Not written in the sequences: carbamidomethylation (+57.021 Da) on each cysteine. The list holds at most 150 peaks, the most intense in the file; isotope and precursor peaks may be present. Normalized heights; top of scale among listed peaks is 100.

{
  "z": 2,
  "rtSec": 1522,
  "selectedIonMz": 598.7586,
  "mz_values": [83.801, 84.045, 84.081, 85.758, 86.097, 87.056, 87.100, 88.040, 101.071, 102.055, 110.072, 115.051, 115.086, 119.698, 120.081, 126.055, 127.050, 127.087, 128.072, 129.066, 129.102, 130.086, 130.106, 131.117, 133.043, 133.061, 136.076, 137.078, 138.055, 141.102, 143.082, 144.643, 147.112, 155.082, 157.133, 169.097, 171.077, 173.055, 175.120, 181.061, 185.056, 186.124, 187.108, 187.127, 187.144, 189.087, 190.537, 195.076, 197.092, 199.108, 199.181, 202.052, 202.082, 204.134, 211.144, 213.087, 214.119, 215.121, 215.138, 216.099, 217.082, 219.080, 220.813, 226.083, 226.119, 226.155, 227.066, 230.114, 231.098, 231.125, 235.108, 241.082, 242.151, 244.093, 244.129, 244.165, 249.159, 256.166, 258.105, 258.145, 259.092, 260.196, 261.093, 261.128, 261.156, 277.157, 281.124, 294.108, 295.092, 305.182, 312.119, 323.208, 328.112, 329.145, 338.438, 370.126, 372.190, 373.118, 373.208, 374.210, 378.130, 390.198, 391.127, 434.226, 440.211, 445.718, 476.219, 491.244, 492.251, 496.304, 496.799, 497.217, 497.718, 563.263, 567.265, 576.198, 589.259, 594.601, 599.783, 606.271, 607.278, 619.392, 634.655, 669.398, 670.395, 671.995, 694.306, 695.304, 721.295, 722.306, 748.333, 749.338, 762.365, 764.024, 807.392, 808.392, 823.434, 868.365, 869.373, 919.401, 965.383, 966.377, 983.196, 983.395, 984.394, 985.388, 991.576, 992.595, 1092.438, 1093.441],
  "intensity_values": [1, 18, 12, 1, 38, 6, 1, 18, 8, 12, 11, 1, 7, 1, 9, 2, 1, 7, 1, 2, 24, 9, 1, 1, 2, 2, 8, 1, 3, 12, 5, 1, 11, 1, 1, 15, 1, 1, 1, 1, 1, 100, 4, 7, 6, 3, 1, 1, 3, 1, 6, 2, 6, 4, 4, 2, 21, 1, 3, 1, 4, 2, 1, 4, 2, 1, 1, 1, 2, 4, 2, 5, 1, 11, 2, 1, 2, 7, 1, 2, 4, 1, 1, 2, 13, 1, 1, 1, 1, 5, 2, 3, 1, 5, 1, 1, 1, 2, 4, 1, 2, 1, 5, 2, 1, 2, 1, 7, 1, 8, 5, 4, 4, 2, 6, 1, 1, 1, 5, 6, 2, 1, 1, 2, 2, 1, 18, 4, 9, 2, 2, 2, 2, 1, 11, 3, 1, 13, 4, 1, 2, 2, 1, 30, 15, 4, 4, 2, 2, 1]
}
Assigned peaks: y1 at 147.112, y2 at 261.156, y3 at 390.198, y4 at 491.244, y5 at 606.271, y6 at 721.295, y7 at 868.365, y8 at 983.395, b2 at 214.119, b3 at 329.145, b4 at 476.219, y1-H2O at 129.102, y1-NH3 at 130.086, y2-NH3 at 244.129, y3-H2O at 372.190, y8-H2O at 965.383, y8-NH3 at 966.377, b2-NH3 at 197.092, b3-NH3 at 312.119, a1 at 87.056, a2 at 186.124, int DFD at 378.130, immonium E-H2O at 84.045, immonium K-NH3 at 84.081, immonium D at 88.040, immonium E at 102.055, immonium F at 120.081, y1-H2O isotope at 130.106, a2 isotope at 187.127, b2 isotope at 215.121, y4 isotope at 492.251, y5 isotope at 607.278, y7 isotope at 869.373, y8 isotope at 984.394
Match: NVDFDDTENK - 0.99
Modified residues: none
Formula: C49H73N13O22
Theoretical neutral mass: 1195.4993 Da
Precursor mass error: +2.8 ppm
Residues the ladder does not order: N1-V2

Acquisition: Derived from Homo sapiens. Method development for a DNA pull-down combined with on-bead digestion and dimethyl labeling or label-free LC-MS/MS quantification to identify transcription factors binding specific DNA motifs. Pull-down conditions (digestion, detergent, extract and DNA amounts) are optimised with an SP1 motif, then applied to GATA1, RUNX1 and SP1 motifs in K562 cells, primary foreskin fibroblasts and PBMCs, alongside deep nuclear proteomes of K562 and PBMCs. Conditions of this sample: material: peripheral blood mononuclear cell nuclear extract; treatment: none (nuclear proteome); extract: nuclear extract, FASP digest; method: label-free, SAX fractionation; fraction: SAX pH 4. Fragmentation was done with HCD.